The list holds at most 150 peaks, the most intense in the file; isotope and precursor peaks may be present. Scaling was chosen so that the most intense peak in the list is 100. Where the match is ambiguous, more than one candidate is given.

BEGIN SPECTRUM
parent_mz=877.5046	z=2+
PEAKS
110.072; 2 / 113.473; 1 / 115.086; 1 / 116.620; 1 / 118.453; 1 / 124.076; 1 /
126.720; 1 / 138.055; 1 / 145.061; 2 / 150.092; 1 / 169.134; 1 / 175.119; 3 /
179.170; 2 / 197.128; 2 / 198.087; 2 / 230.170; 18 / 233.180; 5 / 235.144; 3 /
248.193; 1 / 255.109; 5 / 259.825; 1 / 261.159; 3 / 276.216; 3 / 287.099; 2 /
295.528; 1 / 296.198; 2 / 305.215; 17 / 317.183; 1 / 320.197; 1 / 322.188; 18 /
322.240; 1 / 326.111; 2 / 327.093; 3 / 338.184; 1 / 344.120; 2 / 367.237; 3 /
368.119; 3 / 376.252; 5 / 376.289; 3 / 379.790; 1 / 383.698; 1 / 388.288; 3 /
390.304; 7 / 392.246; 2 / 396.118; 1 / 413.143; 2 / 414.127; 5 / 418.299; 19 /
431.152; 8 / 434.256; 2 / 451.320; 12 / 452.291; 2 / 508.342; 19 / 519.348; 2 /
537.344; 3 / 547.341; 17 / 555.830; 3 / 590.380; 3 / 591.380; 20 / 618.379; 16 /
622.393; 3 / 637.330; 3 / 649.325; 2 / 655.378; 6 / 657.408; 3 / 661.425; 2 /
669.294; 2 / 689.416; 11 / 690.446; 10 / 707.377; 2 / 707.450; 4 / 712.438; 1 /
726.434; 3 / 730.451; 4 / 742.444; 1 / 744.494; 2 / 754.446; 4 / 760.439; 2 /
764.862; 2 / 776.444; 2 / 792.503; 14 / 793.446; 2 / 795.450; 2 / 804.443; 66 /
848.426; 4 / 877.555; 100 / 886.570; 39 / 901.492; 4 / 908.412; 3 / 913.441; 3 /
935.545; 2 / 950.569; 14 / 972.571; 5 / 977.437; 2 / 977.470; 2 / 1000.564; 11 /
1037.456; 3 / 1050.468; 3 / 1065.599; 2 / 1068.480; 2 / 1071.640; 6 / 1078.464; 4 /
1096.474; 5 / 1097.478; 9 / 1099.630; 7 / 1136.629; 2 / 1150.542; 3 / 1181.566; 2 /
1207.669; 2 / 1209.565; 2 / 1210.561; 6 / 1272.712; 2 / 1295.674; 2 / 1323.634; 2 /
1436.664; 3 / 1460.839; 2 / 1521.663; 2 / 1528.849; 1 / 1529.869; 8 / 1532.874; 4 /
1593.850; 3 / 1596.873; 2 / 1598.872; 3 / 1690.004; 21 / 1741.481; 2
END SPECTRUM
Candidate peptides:
1. [+304.2071]-LEAADPVVM[+15.9949]GK[+304.2071]	confident
Mods: a TMTpro tag on the N-terminus, oxidation on M9 and a TMTpro tag on K11
Chemical formula: C65[13C]14H134N14[15N]4O23S
Calculated monoisotopic mass: 1752.9941 Da
Precursor mass error: +0.3 ppm
Explained intensity: 45%
Bond coverage: 10 of 10
Protein match: 2-oxoglutarate dehydrogenase complex component E1 (Ogdh, Q60597)
Protein positions: 377-387
Taxon: Mus musculus
Cleavage: one end was not made by the enzyme
Stretches of unproven order: none
Assignments: 296.198: int. PVV, 305.215: tag ion, 390.304: a1+, 418.299: b1+, 451.320: y1+, 508.342: y2+, 519.348: a2+, 547.341: b2+, 590.380: a3+, 591.380: y3-CH4SO+, 618.379: b3+, 655.378: y3+, 661.425: a4+, 689.416: b4+, 690.446: y4-CH4SO+, 754.446: y4+, 776.444: a5+, 804.443: b5+, 886.570: y6-CH4SO+, 901.492: b6+, 950.569: y6+, 972.571: a7+, 1000.564: b7+, 1065.599: y7+, 1071.640: a8+, 1099.630: b8+, 1136.629: y8+, 1207.669: y9+, 1272.712: y10-CH4SO+

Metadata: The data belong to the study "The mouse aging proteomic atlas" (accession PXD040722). Organism of origin: Mus musculus. Conditions of this sample: strain: C57BL/6J; genotype: wild type; mixed in run: ages 6, 15, 24 and 30 months. For digestion, trypsin was used. Tandem mass spectra were obtained on Orbitrap Fusion Lumos.